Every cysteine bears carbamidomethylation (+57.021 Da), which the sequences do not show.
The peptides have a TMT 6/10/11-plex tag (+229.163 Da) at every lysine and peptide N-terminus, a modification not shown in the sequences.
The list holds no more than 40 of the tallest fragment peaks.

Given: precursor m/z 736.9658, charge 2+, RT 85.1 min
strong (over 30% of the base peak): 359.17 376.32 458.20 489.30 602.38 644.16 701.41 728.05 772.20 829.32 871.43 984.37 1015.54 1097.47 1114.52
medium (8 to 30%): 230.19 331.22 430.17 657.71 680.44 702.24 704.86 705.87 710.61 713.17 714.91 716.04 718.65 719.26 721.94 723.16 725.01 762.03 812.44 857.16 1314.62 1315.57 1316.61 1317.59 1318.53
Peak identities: {"376.32": "y_1 +K", "489.30": "y_2 +L", "602.38": "y_3 +I", "701.41": "y_4 +V", "829.32": "y_5 +Q", "1015.54": "y_6 +W", "1114.52": "y_7 +V", "359.17": "b_1 +E", "458.20": "b_2 +V", "644.16": "b_3 +W", "772.20": "b_4 +Q", "871.43": "b_5 +V", "984.37": "b_6 +I", "1097.47": "b_7 +L", "812.44": "y_5-NH3", "331.22": "a_1", "430.17": "a_2", "728.05": "parent-H2O++", "702.24": "y_4 iso1"}
Best match: EVWQVILK (firm, 99%)
Modified residues: only the fixed ones | Calculated monoisotopic mass: 1471.9168 Da | Mass error: +0.1 ppm | Matched intensity: 73% | Backbone bonds with an ion: 7 of 7 | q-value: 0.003 | Neutral mass: 1471.917 Da

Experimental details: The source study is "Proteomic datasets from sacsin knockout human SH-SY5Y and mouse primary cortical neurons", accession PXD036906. The sample analysed here came from Mus musculus. The protease here was trypsin. The peptide ions were fragmented by CID. Fragments were measured at unit resolution, so match them within 0.5 m/z.